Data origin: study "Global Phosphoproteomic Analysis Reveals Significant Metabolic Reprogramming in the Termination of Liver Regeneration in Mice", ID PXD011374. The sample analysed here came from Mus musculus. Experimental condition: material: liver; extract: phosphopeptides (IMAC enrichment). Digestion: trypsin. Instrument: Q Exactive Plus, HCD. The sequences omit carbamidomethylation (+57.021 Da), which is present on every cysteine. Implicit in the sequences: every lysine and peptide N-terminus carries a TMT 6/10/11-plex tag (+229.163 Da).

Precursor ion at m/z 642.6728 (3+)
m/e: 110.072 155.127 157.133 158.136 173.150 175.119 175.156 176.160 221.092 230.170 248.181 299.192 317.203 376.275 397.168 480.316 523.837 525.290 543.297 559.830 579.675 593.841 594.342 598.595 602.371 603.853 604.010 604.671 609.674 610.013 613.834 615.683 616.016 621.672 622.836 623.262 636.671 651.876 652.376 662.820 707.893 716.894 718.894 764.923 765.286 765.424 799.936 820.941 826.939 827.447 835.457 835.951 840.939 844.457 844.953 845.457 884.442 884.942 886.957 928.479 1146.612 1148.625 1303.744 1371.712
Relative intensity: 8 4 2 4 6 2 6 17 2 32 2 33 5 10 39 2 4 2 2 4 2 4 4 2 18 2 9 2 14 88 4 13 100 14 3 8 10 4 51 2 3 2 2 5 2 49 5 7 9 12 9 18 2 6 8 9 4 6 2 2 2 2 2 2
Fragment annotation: y1 (376.275) | y3 (602.371) | y4²⁺ (480.316) | y5²⁺ (523.837) | y6²⁺ (603.853) | y7 (1303.744) | y7²⁺ (652.376) | y8²⁺ (716.894) | y9²⁺ (765.424) | b1 (397.168) | b3 (623.262) | b7²⁺ (662.820) | y8-H2O²⁺ (707.893) | b3-H3PO4 (525.290) | b7-H3PO4²⁺ (613.834) | prec-H3PO4³⁺ (610.013) | prec-H2O³⁺ (636.671) | int PEPCSK (928.479) | tag ion (230.170)
Best hit: S[+79.9663]PEPCSKPEK, confident
Modifications: phosphorylation on S1; Monoisotopic mass: 1924.9938 Da; Error: +1.4 ppm; Matched intensity: 47%; Bonds covered: 8 of 9; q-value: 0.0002; From protein: Btk-PH-domain binding protein (Mllt1, Q9ERL0); Position in protein: 463-472; Protein's organism: Mus musculus